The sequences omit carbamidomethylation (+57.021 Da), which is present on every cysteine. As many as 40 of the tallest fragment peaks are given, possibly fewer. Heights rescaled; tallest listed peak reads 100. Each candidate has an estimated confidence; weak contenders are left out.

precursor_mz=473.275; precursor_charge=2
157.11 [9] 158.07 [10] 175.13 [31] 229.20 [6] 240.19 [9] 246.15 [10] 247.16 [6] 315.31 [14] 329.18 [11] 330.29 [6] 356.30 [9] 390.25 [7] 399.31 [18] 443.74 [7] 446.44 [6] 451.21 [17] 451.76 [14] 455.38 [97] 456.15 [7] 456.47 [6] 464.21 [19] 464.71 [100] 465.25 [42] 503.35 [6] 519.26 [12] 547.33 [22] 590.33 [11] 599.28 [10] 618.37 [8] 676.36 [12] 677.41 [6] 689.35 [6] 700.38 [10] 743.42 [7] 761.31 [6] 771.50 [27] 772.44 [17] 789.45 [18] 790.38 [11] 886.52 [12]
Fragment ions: {"precursor-18(2+)": 464.71, "precursor-17(2+)": 465.25, "y1": 175.13, "b7": 771.50, "y5": 547.33, "b3": 399.31, "y7": 789.45, "y6": 676.36, "y7 13C": 790.38, "y3-18": 329.18, "b5": 599.28, "b6": 700.38, "y1-17": 158.07, "y2": 246.15, "y1-18": 157.11, "a7": 743.42, "y6 13C": 677.41, "y4": 446.44, "y2-17": 229.20}
Match: RLETVTAR
Confidence in the match: firm
Formula: C39H72N14O13
Explained intensity: 55%
From protein: Adenylyl cyclase-associated protein (AB1Y20_016972, A0AB34ICX8)
Protein positions: 11-18
Protein's organism: Prymnesium parvum
Neutral mass: 944.535 Da
Order not fixed by the main ion series: none

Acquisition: The sample is from Prymnesium parvum. Conditions of this sample: strain: 12B1; material: lyophilized cell pellet; extract: tryptic peptides (urea/SDS lysate). Cleaved with trypsin. Note that the data were acquired on Orbitrap Fusion with CID fragmentation. Fragment masses are of low resolution, good to about 0.5 m/z.